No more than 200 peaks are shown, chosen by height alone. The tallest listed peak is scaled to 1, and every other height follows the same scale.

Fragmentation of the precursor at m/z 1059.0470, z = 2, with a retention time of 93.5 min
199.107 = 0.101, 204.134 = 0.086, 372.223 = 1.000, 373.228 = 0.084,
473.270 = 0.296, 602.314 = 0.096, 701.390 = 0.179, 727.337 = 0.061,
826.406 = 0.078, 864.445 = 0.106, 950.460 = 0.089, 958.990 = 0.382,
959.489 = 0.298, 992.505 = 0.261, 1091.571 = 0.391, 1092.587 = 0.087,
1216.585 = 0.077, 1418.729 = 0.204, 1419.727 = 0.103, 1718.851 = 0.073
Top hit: VTPTSGGVNNVVQYVETPAGK (confident, 99%)
Calculated mass: 2116.0800 Da
Precursor error: -0.3 ppm
Matched intensity: 90%
Backbone bonds with an ion: 11 of 20
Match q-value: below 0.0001
Protein: Aminoglycoside phosphotransferase domain-containing protein (CHLRE_07g334350v5, A0A2K3DK39)
Protein's organism: Chlamydomonas reinhardtii
Residues the ladder does not order: V1-T2, P3-T4, S5-V8, N9-V11, P18-A19, G20-K21
Interpreted peaks:
* 199.107 = int. TP
* 204.134 = y2
* 372.223 = y4
* 373.228 = y4 iso1
* 473.270 = y5
* 602.314 = y6
* 701.390 = y7
* 864.445 = y8
* 958.990 = y19++
* 959.489 = y19++ iso1
* 992.505 = y9
* 1091.571 = y10
* 1418.729 = y13
* 1419.727 = y13 iso1
* 1718.851 = y17

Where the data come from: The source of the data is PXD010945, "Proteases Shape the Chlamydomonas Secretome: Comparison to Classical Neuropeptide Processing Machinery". The sample comes from Chlamydomonas reinhardtii. Proteins were digested with trypsin. Which instrument? Orbitrap Fusion.